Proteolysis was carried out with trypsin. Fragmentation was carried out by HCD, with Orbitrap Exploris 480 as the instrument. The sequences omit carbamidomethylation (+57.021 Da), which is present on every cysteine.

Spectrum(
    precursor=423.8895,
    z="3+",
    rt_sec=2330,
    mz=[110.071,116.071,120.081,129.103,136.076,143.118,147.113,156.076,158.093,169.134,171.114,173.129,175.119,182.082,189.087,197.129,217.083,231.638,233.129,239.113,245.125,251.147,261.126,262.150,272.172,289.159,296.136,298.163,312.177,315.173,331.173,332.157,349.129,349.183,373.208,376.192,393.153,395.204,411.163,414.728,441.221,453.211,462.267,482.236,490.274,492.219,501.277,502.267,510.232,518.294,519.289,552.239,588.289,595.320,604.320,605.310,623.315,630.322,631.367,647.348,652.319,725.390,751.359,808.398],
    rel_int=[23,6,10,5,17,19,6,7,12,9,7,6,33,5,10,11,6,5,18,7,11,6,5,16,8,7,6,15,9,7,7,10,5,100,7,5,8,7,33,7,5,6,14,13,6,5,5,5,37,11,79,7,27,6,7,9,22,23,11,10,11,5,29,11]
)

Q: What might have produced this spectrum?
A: DGTHVLQGLSSR
Estimated probability: 99%

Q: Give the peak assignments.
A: imm H 110.071, int(GL-CO) 143.118, y(1)-NH3 158.093, int(GL) 171.114, y(1) 175.119, y(4) 2+ 231.638, int(TH) 239.113, y(2)-NH3 245.125, y(2) 262.150, int(GTH) 296.136, y(6)-H2O 2+ 315.173, y(3)-H2O 331.173, y(3)-NH3 332.157, y(3) 349.183, b(7) 2+ 376.192, b(4)-H2O 393.153, int(GTHV) 395.204, b(4) 411.163, y(4) 462.267, a(5) 482.236, y(9)-NH3 2+ 490.274, b(5)-H2O 492.219, y(5)-H2O 501.277, y(5)-NH3 502.267, b(5) 510.232, y(5) 519.289, a(6) 595.320, b(6)-H2O 605.310, b(6) 623.315, y(6)-NH3 630.322, y(6) 647.348, b(8) 808.398